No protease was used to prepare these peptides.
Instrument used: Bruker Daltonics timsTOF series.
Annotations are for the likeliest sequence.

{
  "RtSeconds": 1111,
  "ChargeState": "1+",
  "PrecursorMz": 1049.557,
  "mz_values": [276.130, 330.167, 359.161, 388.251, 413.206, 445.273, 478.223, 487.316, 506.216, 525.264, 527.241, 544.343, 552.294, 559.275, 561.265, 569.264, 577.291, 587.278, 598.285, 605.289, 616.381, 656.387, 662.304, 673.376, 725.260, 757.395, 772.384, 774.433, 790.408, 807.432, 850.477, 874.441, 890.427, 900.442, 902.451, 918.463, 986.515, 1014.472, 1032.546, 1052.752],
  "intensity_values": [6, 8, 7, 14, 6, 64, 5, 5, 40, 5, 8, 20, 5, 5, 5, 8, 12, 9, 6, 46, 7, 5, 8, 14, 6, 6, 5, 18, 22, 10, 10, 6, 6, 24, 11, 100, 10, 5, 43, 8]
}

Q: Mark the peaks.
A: 276.130 [b2], 330.167 [internal TEV], 388.251 [y3], 445.273 [y4], 478.223 [a4], 506.216 [b4], 544.343 [y5], 577.291 [a5], 587.278 [b5-18], 605.289 [b5], 662.304 [b6], 673.376 [y6], 757.395 [y7-17], 772.384 [b7-18], 774.433 [y7], 790.408 [b7], 900.442 [b8-18], 918.463 [b8], 1032.546 [parent-17]

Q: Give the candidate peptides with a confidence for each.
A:
  FQTEVGKQL	99%

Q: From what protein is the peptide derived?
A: Integrin beta-2 (ITGB2, P05107), residues 217 to 225.

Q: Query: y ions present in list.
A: y3, y4, y5, y6 and y7.

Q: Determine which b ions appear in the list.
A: b2, b4, b5, b6, b7 and b8.

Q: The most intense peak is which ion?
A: The signal at m/z 918.463 corresponds to b8, namely the first 8 residues (FQTEVGKQ), charge 1+.